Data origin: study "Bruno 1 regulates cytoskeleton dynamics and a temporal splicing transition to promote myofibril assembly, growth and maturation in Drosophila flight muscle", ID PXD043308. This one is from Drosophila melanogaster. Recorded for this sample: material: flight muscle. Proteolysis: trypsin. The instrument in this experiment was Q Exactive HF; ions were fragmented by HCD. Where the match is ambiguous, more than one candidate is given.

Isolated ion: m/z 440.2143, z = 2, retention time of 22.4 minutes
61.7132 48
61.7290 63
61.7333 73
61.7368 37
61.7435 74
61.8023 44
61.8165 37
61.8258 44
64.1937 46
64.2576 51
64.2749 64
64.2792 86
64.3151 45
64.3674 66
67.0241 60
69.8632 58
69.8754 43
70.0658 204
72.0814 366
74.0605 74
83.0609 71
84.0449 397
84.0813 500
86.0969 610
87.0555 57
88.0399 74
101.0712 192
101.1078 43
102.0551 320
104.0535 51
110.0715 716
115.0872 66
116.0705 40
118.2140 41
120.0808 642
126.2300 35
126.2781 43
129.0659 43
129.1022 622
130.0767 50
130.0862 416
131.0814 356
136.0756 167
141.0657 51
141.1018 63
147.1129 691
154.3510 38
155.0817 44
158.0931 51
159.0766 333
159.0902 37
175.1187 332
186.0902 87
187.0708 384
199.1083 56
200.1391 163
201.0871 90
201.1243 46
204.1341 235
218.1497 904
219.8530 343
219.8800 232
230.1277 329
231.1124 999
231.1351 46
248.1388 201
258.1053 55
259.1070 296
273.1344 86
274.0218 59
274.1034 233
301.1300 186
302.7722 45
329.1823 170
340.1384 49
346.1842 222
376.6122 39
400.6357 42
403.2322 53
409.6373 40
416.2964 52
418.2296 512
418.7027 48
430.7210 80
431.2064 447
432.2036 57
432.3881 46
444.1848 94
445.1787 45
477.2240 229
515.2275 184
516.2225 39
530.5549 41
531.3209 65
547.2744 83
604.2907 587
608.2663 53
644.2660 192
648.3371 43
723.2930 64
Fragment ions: y1 +K = 147.1129 | y2 +A = 218.1497 | y4 +AE = 418.2296 | y5 +E = 547.2744 | y6 +G = 604.2907 | y1-H2O = 129.1022 | y1-NH3 = 130.0862 | y2-H2O = 200.1391 | y2-NH3 = 201.1243 | y3-H2O = 329.1823 | b2-NH3 = 259.1070 | b4-H2O = 444.1848 | b5-H2O = 515.2275 | b6-H2O = 644.2660 | a1 = 101.0712 | a2 = 248.1388 | precursor-H2O(2+) = 431.2064 | immonium E-H2O = 84.0449 | immonium K-NH3 = 84.0813 | immonium K = 101.1078 | immonium E = 102.0551 | immonium F = 120.0808
Peptide call: QFGEAEAK [0.98]
Modifications: none; Theoretical neutral mass: 878.4134 Da; Precursor mass error: +0.7 ppm; Intensity explained: 44%; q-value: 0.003; From protein: Iron-sulfur cluster assembly 2 homolog, mitochondrial (Dmel\CG13623, Q9VC65); Order not shown by the fragments: Q1-F2, A5-E6
Likely co-fragmented peptide: SADMMGGGR (2+, m/z 441.18): b2 = 159.0766 | y1 = 175.1187 | b3 = 274.1034 | y4 = 346.1842 | y5 = 477.2240 | y6 = 608.2663 | y7 = 723.2930